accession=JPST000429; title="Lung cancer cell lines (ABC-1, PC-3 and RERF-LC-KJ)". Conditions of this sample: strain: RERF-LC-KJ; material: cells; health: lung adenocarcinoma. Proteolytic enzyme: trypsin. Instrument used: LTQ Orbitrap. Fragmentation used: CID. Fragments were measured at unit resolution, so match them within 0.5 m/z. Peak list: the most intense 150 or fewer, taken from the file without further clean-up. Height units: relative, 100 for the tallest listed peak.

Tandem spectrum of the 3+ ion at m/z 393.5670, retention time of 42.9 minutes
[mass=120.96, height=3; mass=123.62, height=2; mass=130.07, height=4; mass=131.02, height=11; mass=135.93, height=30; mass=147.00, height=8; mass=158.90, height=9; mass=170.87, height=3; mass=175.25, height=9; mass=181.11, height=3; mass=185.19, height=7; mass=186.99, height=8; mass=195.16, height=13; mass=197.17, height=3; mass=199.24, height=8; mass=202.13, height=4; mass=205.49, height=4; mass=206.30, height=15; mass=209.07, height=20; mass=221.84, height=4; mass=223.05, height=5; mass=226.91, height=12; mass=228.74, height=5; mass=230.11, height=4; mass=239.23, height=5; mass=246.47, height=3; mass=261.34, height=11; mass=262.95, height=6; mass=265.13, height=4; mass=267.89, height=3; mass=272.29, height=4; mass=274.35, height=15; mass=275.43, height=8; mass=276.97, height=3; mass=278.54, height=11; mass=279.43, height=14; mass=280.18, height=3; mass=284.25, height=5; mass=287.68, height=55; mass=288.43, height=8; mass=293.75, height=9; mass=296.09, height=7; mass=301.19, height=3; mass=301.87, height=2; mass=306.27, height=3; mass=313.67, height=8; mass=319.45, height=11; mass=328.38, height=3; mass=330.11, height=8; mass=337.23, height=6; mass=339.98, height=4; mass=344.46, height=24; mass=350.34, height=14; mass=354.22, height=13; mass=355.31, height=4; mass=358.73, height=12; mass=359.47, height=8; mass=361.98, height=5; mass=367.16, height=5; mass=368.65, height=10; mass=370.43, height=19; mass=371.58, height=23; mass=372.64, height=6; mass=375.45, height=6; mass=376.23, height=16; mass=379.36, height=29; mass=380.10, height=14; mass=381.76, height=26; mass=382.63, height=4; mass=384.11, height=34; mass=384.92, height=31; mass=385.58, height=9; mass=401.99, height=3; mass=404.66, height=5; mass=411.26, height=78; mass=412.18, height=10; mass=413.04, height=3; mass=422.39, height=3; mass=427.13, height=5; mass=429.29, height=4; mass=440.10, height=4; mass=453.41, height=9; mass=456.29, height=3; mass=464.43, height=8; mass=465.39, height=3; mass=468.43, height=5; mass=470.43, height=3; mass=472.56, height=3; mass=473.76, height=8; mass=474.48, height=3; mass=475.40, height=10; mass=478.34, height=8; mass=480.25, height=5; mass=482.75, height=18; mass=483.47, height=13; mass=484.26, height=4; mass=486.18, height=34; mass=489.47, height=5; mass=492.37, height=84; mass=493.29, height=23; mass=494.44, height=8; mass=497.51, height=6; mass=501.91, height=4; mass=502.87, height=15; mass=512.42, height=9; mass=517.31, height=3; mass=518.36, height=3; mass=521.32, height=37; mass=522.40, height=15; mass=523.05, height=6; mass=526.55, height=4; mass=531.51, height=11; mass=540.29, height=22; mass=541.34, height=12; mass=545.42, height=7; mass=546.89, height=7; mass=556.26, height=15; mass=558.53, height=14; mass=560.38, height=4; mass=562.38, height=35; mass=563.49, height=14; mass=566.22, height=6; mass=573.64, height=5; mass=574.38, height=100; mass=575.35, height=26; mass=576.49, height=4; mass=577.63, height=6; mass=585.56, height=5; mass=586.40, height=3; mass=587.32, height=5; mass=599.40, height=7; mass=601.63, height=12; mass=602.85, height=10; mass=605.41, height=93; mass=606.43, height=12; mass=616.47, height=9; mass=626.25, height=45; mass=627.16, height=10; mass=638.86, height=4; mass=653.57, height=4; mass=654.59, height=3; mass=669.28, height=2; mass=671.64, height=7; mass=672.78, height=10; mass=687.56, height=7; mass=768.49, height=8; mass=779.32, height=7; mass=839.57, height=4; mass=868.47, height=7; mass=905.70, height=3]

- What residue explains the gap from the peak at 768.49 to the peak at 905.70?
  Gap 137.21: histidine (H), residue mass 137.06.

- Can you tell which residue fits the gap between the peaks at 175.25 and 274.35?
  It works out to 99.10, which fits valine (V) (residue mass 99.07).

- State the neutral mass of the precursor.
  The m/z less the proton mass (1.00728), all multiplied by 3, is 1177.679 Da.

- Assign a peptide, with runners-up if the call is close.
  {"ELKHIFHVR": "high, 99%"}

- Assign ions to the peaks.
  y1 at 175.25, y2 at 274.35, y3 at 411.26, y4 at 558.53, b6 at 768.49, b7 at 905.70, b7^2 at 453.41, b8^2 at 502.87, y3 isotope at 412.18

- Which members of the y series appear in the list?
  y1, y2, y3 and y4.

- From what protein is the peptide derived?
  ATP-dependent DNA helicase DDX31 (DDX31, Q9H8H2), residues 728 to 736.